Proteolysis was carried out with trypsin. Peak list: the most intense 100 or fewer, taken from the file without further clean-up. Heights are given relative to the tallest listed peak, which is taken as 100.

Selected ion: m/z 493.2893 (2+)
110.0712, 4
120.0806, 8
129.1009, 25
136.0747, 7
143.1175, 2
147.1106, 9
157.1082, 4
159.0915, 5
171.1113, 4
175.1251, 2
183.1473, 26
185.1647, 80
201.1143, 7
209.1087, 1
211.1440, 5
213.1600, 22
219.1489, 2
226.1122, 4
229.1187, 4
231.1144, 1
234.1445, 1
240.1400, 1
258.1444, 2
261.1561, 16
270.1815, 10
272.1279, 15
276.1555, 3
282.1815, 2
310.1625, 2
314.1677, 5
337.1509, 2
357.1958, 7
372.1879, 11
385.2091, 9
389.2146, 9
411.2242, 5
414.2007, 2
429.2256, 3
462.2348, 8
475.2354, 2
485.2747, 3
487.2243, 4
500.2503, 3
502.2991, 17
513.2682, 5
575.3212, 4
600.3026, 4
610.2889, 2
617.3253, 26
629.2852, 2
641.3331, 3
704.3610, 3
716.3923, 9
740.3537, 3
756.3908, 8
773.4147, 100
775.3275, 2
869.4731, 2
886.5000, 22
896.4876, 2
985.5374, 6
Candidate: VLGVDLQNK (confident)
Modified residues: none
Calculated monoisotopic mass: 984.5604 Da
Mass error: +3.7 ppm
Matched intensity: 69%
Bond coverage: 8 of 8
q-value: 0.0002
Cleavage: one end was not made by the enzyme
Explained peaks: y1-18 (129.10), internal LG-28 (143.12), y1 (147.11), internal LG (171.11), a2 (185.16), b2 (213.16), internal DL (229.12), y2 (261.16), b3 (270.18), y3-17 (372.19), internal LGVD (385.21), y3 (389.21), y4-17 (485.27), y4 (502.30), y5-17 (600.30), y5 (617.33), y6 (716.39), y7-17 (756.39), y7 (773.41), y8-17 (869.47), y8 (886.50)